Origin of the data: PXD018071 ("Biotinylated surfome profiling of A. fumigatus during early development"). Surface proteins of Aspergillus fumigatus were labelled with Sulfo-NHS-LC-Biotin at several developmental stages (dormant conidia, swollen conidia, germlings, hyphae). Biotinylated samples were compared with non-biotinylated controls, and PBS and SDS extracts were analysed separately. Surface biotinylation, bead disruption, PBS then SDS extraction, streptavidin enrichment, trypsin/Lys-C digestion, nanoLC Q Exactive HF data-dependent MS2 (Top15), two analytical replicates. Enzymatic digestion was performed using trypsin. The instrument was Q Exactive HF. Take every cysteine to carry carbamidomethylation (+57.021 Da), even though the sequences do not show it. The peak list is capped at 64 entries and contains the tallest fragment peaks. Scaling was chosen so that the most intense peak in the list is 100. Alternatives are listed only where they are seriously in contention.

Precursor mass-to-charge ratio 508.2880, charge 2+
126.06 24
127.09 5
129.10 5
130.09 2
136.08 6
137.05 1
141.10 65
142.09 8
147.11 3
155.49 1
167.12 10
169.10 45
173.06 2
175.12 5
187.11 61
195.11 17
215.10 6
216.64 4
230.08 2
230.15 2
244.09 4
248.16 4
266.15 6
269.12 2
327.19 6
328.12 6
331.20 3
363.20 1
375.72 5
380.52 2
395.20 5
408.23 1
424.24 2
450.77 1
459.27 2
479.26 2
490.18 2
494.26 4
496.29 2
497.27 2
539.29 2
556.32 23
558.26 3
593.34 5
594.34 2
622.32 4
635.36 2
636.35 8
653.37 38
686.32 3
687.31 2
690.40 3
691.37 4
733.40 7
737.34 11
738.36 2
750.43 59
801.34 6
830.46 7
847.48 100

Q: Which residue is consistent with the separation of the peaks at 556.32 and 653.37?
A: Observed 97.05, residue mass 97.05, matched to proline (P).

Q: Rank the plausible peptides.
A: APPPPPGNIR, near certain, 99%

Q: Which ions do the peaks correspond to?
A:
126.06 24 unknown
127.09 5 unknown
129.10 5 unknown
130.09 2 unknown
136.08 6 unknown
137.05 1 unknown
141.10 65 a2
142.09 8 unknown
147.11 3 unknown
155.49 1 unknown
167.12 10 internal PP-CO
169.10 45 b2
173.06 2 unknown
175.12 5 y1
187.11 61 unknown
195.11 17 internal PP
215.10 6 unknown
216.64 4 unknown
230.08 2 unknown
230.15 2 unknown
244.09 4 unknown
248.16 4 unknown
266.15 6 b3
269.12 2 unknown
327.19 6 y6²⁺
328.12 6 unknown
331.20 3 unknown
363.20 1 b4
375.72 5 y7²⁺
380.52 2 unknown
395.20 5 unknown
408.23 1 unknown
424.24 2 y8²⁺
450.77 1 unknown
459.27 2 y4
479.26 2 internal PPGNI
490.18 2 unknown
494.26 4 unknown
496.29 2 unknown
497.27 2 unknown
539.29 2 unknown
556.32 23 y5
558.26 3 unknown
593.34 5 unknown
594.34 2 unknown
622.32 4 unknown
635.36 2 unknown
636.35 8 y6-NH3
653.37 38 y6
686.32 3 unknown
687.31 2 unknown
690.40 3 unknown
691.37 4 unknown
733.40 7 y7-NH3
737.34 11 unknown
738.36 2 unknown
750.43 59 y7
801.34 6 unknown
830.46 7 y8-NH3
847.48 100 y8

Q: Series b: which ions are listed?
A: b2, b3 and b4.

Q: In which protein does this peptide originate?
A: SH3 domain-containing protein (KXV57_007035, A0A9P8ST15), residues 714 to 723.